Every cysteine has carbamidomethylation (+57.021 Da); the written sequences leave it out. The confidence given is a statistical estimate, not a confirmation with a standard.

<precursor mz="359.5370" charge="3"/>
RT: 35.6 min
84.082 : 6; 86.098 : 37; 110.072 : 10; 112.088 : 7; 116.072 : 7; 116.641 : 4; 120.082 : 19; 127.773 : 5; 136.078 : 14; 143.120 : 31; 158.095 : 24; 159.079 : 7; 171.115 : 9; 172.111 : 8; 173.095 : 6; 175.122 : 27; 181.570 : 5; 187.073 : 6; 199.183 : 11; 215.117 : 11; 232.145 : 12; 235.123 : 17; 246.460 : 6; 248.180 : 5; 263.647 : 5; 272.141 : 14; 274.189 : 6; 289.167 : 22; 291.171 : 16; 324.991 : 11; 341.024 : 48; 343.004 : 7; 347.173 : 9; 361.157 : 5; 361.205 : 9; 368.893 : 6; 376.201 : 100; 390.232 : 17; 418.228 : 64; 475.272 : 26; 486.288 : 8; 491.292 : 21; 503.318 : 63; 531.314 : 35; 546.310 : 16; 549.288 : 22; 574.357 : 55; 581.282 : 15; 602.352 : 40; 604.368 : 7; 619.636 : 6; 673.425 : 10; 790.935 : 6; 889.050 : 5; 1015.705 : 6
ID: RGFGIAVSGGR (0.99)
Elemental formula: C46H77N17O13
Bonds covered: 8 of 10
Source protein: Tight junction protein 2 (TJP2, Q9UDY2)
Location: 42-52
Species: Homo sapiens
Peak identities: 376.20 [y4], 418.23 [b4], 503.32 [a5], 574.36 [a6], 602.35 [b6], 86.10 [imm. L/I], 531.31 [b5], 143.12 [GI-CO internal], 175.12 [y1], 475.27 [y5], 158.10 [y1-NH3], 289.17 [y3], 120.08 [imm. F], 390.23 [a4], 546.31 [y6], 272.14 [y3-NH3], 232.15 [y2], 215.12 [y2-NH3], 171.12 [GI internal], 361.21 [b3], 112.09 [imm. R-NH3]

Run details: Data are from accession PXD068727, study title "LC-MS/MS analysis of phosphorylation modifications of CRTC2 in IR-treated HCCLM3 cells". Origin (species): Homo sapiens. CRTC2 pull-down with Dynabeads from irradiated cells; reduction, alkylation, overnight trypsin digestion; EASY-nLC 1200 C18 nano-LC, 130 min gradient; Orbitrap Eclipse, data-dependent acquisition, MS1 60,000 and MS2 15,000 resolution. Sample conditions: strain: HCCLM3; material: cells; treatment: ionizing irradiation; extract: CRTC2 pull-down, tryptic digest. The protease here was trypsin. The instrument was Orbitrap Eclipse, and the fragmentation method was HCD.